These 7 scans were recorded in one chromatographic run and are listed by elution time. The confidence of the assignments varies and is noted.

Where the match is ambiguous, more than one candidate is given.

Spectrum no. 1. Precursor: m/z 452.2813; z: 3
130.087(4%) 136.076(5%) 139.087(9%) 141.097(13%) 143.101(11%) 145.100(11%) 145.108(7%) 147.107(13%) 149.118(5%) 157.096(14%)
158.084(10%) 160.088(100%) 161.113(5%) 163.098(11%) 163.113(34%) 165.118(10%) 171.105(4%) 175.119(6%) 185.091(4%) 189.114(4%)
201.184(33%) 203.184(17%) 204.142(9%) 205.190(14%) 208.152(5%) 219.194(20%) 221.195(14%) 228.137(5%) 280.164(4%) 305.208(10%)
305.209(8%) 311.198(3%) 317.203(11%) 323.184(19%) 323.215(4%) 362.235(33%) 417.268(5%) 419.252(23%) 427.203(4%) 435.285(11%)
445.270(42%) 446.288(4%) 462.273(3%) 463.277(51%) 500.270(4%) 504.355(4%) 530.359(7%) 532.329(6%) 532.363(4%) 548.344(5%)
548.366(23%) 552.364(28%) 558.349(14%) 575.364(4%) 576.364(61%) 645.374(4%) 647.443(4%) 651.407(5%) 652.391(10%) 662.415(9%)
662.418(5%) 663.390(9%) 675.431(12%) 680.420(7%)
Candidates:
1. [iTRAQ8plex]-GTLVQTK[iTRAQ8plex], toss-up, 50%
Fragment assignments: tag ion 305.209; b1+ 362.235; a2+ 435.285; b2-H2O+ 445.270; parent-H2O+++ 446.288; b2+ 463.277; a3+ 548.366; y2+ 552.364; b3-H2O+ 558.349; b3+ 576.364; y3-H2O+ 662.415; y3-NH3+ 663.390; b4+ 675.431; y3+ 680.420

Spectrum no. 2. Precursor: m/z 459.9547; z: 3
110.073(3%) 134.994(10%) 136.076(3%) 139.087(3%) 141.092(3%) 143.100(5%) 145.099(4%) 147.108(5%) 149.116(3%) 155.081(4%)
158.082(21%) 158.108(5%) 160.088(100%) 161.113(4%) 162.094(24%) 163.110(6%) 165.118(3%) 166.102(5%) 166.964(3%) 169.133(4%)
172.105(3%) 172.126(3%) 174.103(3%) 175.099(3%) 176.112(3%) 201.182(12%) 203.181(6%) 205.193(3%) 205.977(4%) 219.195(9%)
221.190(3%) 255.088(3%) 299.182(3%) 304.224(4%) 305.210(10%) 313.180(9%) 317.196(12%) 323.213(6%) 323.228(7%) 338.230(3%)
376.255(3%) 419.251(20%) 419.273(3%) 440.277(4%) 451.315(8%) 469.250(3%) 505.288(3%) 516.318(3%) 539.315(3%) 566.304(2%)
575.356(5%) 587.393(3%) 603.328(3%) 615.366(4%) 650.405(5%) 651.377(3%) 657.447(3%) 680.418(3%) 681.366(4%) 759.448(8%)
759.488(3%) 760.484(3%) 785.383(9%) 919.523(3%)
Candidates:
1. [iTRAQ8plex]-NPVIAQK[iTRAQ8plex], long shot, 30%
Fragment assignments: tag ion 305.210; y3-NH3++ 317.196; b1+ 419.251; y1+ 451.315; b2+ 516.318; b3+ 615.366; y3+ 650.405

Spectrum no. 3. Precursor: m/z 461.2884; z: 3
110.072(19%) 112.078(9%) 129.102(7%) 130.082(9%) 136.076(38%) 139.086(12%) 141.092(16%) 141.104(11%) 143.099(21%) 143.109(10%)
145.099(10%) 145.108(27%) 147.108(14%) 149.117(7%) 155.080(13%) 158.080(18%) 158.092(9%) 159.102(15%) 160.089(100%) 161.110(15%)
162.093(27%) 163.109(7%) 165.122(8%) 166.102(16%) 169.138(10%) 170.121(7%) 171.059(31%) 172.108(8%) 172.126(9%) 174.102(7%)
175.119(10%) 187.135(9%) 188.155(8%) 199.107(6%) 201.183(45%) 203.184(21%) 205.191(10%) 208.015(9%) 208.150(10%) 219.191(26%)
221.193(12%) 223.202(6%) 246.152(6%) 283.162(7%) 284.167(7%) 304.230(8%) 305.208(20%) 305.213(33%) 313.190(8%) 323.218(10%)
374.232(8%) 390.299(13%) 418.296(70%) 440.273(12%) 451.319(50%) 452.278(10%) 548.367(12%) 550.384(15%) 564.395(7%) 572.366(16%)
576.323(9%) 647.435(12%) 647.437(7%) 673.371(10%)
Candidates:
1. [iTRAQ8plex]-LPGYPVK[iTRAQ8plex], likely, 65%
Fragment assignments: imm Y 136.076; tag ion 305.213; a1+ 390.299; b1+ 418.296; y1+ 451.319; y2+ 550.384; b3+ 572.366; y3+ 647.437

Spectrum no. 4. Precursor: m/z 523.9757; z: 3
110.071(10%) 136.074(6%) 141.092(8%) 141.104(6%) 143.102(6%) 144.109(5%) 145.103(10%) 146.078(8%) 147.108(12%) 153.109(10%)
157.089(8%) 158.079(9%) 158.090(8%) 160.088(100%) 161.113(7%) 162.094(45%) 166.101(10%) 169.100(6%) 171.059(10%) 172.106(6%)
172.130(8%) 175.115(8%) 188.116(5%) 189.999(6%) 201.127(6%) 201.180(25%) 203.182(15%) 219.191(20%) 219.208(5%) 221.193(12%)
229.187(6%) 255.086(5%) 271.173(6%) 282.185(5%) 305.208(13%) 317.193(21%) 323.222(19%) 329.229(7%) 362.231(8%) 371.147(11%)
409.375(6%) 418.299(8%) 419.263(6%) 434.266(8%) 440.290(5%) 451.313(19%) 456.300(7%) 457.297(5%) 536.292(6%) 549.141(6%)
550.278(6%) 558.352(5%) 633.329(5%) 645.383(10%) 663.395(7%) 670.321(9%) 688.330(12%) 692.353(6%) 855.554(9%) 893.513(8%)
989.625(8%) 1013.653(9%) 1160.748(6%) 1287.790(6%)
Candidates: unknown

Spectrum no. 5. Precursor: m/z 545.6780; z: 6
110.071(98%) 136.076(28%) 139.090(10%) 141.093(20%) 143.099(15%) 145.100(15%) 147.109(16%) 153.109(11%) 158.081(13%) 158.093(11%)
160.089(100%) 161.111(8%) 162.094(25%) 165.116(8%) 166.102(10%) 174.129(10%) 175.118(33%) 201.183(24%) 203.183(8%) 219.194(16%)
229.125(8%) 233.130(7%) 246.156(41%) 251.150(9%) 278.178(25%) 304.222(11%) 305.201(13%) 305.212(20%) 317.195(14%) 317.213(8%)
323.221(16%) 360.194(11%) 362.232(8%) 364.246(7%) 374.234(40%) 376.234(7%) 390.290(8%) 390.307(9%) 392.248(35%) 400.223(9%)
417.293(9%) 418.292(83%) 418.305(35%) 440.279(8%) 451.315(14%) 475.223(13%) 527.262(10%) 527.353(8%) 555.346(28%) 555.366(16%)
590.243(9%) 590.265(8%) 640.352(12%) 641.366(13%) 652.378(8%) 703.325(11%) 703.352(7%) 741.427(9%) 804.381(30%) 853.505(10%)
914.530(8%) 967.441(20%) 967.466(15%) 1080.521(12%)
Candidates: no confident match

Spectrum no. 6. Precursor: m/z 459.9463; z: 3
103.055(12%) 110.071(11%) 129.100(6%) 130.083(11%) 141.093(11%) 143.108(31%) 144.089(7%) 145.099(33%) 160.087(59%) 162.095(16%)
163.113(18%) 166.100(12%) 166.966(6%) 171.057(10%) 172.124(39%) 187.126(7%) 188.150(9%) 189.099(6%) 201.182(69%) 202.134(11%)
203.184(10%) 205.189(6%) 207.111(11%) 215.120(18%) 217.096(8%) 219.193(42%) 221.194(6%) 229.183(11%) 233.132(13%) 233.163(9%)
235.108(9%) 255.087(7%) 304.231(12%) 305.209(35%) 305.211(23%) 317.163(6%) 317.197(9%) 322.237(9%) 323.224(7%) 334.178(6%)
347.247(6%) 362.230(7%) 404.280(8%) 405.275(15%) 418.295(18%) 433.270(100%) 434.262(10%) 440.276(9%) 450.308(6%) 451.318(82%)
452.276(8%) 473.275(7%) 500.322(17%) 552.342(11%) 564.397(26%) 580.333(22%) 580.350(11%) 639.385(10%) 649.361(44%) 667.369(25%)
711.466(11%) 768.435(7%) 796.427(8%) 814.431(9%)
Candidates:
1. [iTRAQ8plex]-GFSAFLK[iTRAQ8plex], toss-up, 50%
Fragment assignments: tag ion 305.211; b1+ 362.230; y1+ 451.318; y2+ 564.397; b4-H2O+ 649.361; b4+ 667.369; y3+ 711.466; b5-H2O+ 796.427; b5+ 814.431

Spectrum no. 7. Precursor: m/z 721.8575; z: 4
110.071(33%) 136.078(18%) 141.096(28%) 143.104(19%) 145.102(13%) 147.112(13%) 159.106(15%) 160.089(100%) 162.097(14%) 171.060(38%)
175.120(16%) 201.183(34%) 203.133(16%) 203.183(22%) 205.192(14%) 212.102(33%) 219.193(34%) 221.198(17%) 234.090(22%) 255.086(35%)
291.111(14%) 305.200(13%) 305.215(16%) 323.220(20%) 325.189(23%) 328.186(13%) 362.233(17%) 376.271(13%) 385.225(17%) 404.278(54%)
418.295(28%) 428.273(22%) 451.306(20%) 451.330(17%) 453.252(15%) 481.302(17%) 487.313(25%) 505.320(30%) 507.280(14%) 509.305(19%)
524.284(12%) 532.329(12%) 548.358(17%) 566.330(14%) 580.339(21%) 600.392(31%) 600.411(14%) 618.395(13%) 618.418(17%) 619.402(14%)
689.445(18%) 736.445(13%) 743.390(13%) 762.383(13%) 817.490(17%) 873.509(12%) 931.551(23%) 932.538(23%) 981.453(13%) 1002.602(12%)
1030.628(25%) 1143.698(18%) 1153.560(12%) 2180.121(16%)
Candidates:
1. [iTRAQ8plex]-GFAYVQFEDVRDAEDALHNLDR, toss-up, 60%
Fragment assignments: imm H 110.071; imm Y 136.078; y1+ 175.120; tag ion 305.215; b1+ 362.233; y3-H2O+ 385.225; a2+ 481.302; b2+ 509.305; b3+ 580.339; b4+ 743.390; y13++ 762.383; y10+ 1153.560

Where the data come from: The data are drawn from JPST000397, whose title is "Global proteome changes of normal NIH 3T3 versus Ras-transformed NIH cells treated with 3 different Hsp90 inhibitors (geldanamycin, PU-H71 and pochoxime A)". Species: Mus musculus. Experimental condition: material: cultured fibroblast cells; time: 24 h treatment; medium: DMEM with 10% fetal bovine serum; mixed in run: normal NIH-3T3 and Ras-transformed NIH-3T3 cells treated with vehicle (DMSO), geldanamycin, PU-H71 or pochoxime A. Digestion of the proteins employed trypsin. Mass spectrometer: TripleTOF 5600.